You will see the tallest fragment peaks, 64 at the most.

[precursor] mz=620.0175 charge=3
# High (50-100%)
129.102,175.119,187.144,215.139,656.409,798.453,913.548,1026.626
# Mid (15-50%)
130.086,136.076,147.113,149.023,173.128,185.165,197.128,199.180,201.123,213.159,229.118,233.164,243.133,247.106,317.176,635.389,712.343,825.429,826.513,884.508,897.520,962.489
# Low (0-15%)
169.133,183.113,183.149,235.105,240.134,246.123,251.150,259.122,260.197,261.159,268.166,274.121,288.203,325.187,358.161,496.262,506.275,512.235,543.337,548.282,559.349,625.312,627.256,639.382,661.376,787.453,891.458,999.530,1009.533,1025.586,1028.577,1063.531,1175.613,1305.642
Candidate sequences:
1) IVVIKDEVATELC[Carbamidomethyl]GALK (confidence 0.90)
Molecular formula: C82H144N20O26S
Monoisotopic mass: 1857.0281 Da
Bond coverage: 8 of 16
Neutral mass: 1857.031 Da
Stretches of unproven order: I1-V2, V3-K5, D6-V8, T10-E11, C13-A15
Matched peaks: 147.11: y1; 260.20: y2; 548.28: y5; 661.38: y6; 891.46: y8; 962.49: y9; 1305.64: y12; 213.16: b2; 129.10: y1-H2O; 130.09: y1-NH3; 185.17: a2

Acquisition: The sample material stems from Schistosoma mansoni. Sample details: material: male head; time: adult, 45 days after mouse infection; sex: male. Peptides were produced with trypsin as the protease.